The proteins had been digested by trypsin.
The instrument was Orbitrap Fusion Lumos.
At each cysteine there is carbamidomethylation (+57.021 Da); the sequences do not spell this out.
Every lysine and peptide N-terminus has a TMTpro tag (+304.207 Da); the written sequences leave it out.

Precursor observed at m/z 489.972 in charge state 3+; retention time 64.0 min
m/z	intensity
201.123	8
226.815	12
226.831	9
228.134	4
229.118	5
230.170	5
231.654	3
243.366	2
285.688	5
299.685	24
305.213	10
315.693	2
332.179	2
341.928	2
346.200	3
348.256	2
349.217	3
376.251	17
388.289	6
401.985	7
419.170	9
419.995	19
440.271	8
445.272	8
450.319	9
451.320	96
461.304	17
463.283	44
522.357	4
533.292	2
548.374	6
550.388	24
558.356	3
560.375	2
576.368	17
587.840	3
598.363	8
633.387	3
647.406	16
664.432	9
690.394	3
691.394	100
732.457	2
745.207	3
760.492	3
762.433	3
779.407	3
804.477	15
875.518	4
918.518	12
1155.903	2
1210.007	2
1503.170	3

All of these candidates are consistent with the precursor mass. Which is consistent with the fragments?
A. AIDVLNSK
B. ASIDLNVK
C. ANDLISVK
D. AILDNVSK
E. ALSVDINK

Answer: B
Counting the matched b and y ions gives 2 for A, 9 for B, 4 for C, 2 for D and 3 for E.

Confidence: 0.99
Labelled peaks:
201.123,int(SI)
228.134,int(LN)
229.118,int(ID)
305.213,cleaved tag
348.256,a(1)
376.251,b(1)
445.272,b(2)-H2O
451.320,y(1)
463.283,b(2)
548.374,a(3)
550.388,y(2)
558.356,b(3)-H2O
576.368,b(3)
647.406,y(3)-NH3
664.432,y(3)
691.394,b(4)
760.492,y(4)-NH3
804.477,b(5)
875.518,y(5)-NH3
918.518,b(6)